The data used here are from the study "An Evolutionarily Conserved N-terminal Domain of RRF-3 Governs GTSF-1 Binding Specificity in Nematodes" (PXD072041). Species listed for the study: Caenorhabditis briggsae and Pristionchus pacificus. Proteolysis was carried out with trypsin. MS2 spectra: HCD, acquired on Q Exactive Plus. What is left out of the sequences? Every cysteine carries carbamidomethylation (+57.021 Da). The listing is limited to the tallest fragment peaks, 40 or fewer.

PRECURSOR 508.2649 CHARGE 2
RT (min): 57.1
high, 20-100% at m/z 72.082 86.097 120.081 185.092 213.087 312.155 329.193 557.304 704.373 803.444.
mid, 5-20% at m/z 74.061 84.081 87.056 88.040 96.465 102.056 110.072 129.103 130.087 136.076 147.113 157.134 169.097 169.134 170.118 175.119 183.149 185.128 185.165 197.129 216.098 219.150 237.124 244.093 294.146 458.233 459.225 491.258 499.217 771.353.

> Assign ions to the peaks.
y1+	175.119
y3+	329.193
y4+	458.233
y5+	557.304
y6+	704.373
y7+	803.444
b2+	213.087
b3+	312.155
b4+	459.225
b3-H2O+	294.146
a1+	88.040
a2+	185.092
PV-CO internal	169.134
PV internal	197.129
immonium V	72.082
immonium E	102.056
immonium F	120.081

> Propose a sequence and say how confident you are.
DPVFVEPGR - 99%

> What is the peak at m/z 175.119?
The m/z 175.119 peak is y1+, meaning the last residue (R), charge 1+.

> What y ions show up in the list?
y1, y3, y4, y5, y6 and y7.